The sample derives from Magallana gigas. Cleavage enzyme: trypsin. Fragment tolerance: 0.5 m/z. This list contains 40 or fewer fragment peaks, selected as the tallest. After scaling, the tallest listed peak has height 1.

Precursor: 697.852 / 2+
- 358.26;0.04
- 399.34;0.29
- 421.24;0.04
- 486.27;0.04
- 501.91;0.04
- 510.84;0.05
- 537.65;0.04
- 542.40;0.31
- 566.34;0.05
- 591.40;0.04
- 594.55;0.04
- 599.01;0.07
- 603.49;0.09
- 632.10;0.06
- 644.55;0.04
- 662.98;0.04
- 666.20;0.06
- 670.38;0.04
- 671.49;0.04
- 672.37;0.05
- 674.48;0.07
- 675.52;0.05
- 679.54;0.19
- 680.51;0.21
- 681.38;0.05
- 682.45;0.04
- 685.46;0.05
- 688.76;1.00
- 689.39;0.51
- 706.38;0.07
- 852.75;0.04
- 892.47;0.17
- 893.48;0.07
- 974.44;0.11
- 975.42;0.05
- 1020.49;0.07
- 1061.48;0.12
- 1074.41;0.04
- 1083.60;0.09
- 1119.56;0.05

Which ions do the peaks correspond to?
y5 591.40 | y6 706.38 | y7 892.47 | y8 1020.49 | y8^2+ 510.84 | b3-17 358.26 | b4-17 486.27 | b5-17 672.37 | precursor-18^2+ 688.76 | y7 iso1 893.48

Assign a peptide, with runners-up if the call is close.
QFVQWDETLTK
P(correct): 99%

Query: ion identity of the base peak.
m/z 688.76 is assigned as precursor-18^2+, that is, the whole peptide after loss of water.

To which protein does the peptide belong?
Dynactin subunit 3 (A0A8W8HUT4), residues 172 to 182 (other genes whose proteins hold it: 1).

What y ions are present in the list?
y5, y6, y7 and y8.

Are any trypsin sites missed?
Zero.